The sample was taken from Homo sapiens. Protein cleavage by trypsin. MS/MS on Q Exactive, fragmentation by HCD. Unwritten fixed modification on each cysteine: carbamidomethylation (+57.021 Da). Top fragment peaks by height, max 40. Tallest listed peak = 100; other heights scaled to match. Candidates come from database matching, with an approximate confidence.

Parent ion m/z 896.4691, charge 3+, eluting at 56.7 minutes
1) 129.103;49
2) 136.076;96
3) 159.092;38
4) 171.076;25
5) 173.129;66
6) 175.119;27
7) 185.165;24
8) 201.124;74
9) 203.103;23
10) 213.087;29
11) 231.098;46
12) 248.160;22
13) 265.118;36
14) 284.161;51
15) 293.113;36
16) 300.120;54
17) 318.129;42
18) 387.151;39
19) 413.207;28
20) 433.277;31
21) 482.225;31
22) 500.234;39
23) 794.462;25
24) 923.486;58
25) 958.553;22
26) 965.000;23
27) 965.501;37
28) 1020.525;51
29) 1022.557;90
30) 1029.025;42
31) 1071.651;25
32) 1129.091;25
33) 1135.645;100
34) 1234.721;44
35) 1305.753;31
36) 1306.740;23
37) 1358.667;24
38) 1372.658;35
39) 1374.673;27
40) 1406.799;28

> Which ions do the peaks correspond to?
248.16  y2
433.28  y4
923.49  y8
1022.56  y9
1135.65  y10
1234.72  y11
1305.75  y12
1406.80  y13
965.00  y17++
1029.03  y18++
1129.09  y20++
201.12  b2
129.10  y1-H2O
958.55  y9-CH4SO
1020.53  y18-NH3++
284.16  b3-H2O
413.21  b4-H2O
500.23  b5-H2O
173.13  a2
203.10  internal TE-CO
213.09  internal TE-H2O
231.10  internal TE
265.12  internal TY
293.11  internal YE
300.12  internal STE-H2O
318.13  internal STE
136.08  imm. Y
965.50  y17++ iso1

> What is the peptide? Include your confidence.
ISTESIQTYEETAVIVETM[Oxidation]IGKTK (firm, 99%)

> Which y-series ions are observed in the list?
y2, y4, y8, y9, y10, y11, y12, y13, y17, y18 and y20.